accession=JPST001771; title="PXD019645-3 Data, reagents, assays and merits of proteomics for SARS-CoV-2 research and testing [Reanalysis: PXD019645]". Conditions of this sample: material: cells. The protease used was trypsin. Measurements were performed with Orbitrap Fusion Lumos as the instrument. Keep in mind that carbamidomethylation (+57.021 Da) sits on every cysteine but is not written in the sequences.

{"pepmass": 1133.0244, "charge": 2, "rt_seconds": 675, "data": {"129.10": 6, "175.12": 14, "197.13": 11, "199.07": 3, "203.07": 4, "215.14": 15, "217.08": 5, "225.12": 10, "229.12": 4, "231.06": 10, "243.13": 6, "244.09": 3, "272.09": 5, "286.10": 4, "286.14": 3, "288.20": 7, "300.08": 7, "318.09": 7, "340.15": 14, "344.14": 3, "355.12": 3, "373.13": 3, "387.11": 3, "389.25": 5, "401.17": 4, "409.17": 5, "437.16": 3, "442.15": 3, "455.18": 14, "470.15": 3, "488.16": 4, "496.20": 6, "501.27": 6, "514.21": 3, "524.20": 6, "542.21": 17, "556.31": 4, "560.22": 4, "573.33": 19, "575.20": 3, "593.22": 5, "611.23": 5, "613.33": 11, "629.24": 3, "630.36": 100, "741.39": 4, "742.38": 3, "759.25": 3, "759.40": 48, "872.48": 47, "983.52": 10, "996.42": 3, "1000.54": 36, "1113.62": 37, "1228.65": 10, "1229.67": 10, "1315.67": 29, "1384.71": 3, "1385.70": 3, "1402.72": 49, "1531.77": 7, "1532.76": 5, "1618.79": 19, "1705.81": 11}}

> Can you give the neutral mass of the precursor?
That works out to 2264.034 Da: (m/z − 1.00728) × 2.

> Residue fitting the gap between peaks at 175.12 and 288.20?
gap=113.08; residue=leucine or isoleucine (L/I); residue mass=113.08

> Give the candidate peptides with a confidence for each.
1) ELDDSSSESSDLQLEGPSTLR, 99%

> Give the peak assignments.
mz,ion
175.12,y1
288.20,y2
389.25,y3
573.33,y5
630.36,y6
759.40,y7
872.48,y8
1000.54,y9
1113.62,y10
1228.65,y11
1315.67,y12
1402.72,y13
1618.79,y15
1705.81,y16
243.13,b2
560.22,b5
556.31,y5-NH3
613.33,y6-NH3
741.39,y7-H2O
983.52,y9-NH3
1384.71,y13-H2O
225.12,b2-H2O
340.15,b3-H2O
455.18,b4-H2O
542.21,b5-H2O
629.24,b6-H2O
215.14,a2
199.07,int. SE-H2O
203.07,int. DS
217.08,int. SE
229.12,int. LD
231.06,int. DD
286.14,int. PST
300.08,int. DDS-H2O
318.09,int. DDS
344.14,int. LDD

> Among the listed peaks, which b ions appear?
b2 and b5.

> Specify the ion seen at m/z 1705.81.
m/z 1705.81 corresponds to y16, i.e. the last 16 residues (SSESSDLQLEGPSTLR), charge 1+.

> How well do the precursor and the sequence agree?
The calculated m/z is 1133.0219, so the error is +2.2 ppm.